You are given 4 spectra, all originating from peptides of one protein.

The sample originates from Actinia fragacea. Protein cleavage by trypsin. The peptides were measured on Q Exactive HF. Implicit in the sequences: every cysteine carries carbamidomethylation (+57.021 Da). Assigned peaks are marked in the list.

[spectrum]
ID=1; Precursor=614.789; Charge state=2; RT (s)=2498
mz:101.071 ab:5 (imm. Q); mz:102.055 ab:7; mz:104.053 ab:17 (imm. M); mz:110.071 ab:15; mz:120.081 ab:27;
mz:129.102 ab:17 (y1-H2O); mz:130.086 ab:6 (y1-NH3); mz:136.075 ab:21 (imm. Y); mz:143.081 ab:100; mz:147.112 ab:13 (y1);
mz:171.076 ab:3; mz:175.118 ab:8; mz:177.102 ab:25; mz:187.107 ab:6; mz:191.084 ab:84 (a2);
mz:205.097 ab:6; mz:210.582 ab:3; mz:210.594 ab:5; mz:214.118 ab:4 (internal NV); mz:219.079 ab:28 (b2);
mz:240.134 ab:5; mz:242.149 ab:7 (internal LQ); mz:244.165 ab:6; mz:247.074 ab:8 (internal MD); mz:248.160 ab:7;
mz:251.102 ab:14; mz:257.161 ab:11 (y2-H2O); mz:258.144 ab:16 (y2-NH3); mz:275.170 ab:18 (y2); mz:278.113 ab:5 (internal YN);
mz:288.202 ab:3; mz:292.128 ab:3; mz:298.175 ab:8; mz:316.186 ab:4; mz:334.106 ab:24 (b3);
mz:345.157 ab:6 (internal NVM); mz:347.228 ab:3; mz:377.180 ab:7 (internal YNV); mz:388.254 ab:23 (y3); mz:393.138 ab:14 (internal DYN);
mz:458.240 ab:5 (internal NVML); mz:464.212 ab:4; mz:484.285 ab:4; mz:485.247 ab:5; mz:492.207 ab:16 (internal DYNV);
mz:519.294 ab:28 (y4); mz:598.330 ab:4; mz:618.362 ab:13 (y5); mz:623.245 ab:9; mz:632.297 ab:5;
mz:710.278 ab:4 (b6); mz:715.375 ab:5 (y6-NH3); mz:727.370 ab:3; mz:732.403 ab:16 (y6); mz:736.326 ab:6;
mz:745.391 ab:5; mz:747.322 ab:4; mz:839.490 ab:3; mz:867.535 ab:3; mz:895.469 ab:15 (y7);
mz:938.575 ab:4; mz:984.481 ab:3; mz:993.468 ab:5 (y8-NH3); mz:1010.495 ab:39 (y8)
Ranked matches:
1. SMDYNVMLQK	0.99

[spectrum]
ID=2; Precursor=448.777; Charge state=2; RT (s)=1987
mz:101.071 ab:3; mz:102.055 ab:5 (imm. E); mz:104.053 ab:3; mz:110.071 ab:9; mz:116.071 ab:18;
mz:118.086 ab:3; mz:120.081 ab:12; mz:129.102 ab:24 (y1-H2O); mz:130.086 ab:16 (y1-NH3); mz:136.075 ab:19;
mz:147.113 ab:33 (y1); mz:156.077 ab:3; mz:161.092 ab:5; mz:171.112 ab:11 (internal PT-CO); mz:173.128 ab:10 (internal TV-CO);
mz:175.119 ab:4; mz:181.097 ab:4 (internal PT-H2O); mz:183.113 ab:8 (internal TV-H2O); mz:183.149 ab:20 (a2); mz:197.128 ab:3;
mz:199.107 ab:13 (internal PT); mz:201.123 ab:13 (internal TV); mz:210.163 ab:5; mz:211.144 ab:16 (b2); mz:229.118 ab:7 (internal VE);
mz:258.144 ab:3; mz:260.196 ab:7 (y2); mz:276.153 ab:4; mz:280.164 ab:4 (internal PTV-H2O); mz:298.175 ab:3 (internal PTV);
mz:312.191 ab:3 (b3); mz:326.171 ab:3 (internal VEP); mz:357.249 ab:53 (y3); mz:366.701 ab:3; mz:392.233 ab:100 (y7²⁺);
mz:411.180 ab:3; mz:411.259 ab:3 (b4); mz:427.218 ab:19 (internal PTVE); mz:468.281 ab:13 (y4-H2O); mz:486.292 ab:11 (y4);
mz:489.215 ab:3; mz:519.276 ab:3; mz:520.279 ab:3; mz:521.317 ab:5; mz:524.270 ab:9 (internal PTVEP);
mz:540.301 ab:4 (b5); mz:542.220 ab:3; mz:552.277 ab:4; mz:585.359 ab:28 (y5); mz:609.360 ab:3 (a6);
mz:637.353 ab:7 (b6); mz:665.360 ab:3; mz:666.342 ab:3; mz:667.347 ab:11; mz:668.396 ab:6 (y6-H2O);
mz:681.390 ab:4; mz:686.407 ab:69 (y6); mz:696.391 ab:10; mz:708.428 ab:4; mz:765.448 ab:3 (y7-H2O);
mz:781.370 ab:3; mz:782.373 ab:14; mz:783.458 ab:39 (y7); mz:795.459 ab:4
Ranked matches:
1. LPTVEPIK	0.99

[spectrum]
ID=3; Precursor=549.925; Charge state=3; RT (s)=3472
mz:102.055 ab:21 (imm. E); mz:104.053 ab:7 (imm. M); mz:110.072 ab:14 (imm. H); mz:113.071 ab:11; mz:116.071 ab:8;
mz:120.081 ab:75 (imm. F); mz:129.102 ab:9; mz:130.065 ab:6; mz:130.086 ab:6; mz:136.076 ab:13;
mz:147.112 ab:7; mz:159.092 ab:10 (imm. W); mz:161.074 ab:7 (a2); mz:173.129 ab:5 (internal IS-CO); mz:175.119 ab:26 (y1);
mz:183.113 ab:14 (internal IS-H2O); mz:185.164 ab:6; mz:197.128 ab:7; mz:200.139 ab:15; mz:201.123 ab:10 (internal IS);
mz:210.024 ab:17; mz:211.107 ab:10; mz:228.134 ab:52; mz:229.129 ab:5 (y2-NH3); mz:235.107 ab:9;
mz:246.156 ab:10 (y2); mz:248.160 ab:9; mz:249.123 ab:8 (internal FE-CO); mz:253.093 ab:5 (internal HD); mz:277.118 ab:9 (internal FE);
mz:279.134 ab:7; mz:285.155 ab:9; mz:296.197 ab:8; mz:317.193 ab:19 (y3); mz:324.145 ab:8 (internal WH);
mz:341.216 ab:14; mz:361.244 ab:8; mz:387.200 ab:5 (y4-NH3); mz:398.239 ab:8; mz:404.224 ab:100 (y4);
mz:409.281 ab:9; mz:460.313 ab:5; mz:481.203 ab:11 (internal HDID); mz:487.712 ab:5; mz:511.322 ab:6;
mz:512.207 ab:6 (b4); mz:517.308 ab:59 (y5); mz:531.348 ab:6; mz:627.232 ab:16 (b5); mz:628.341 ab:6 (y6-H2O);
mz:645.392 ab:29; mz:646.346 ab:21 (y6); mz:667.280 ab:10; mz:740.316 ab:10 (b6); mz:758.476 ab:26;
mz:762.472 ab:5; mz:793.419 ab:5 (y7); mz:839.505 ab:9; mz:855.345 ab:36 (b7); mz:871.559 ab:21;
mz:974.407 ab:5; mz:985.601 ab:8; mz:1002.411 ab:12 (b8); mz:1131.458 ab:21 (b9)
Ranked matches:
1. GMWHDIDFEISAAR	0.99

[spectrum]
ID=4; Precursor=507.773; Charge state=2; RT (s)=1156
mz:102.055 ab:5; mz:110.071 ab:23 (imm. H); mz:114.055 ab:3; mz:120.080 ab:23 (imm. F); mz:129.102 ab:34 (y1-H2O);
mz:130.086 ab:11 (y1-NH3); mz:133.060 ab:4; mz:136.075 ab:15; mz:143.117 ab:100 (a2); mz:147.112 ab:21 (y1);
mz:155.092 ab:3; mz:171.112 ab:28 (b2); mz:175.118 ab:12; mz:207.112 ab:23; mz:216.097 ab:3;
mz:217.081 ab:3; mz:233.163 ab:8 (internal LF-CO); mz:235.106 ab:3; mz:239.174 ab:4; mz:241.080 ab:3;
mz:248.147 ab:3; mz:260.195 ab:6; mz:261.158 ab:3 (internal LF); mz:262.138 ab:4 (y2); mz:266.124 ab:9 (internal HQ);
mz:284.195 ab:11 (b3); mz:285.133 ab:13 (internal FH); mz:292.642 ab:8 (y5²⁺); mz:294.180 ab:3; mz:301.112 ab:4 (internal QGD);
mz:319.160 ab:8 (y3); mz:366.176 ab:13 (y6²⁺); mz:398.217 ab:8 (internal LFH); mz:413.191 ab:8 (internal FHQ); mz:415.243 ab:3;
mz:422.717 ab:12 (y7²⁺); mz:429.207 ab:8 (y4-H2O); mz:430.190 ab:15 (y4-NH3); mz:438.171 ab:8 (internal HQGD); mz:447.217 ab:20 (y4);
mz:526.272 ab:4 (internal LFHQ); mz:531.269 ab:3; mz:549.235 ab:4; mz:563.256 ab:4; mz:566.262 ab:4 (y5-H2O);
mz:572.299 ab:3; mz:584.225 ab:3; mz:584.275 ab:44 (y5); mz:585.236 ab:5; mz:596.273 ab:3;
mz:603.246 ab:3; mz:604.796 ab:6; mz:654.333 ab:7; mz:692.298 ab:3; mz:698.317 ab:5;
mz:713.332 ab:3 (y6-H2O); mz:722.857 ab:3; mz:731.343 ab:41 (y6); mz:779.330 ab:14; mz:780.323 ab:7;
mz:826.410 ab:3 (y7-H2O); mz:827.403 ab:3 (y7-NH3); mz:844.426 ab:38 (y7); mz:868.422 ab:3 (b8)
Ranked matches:
1. GILFHQGDK	0.99

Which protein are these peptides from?
EGF and laminin G domain-containing protein-like (LOC116295432, A0A6P8HRT5, Actinia tenebrosa).

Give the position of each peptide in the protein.
GMWHDIDFEISAAR (301-314), SMDYNVMLQK (478-487), GILFHQGDK (679-687), LPTVEPIK (1015-1022).

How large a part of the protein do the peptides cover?
In residues: 41 of 1158, or 4%.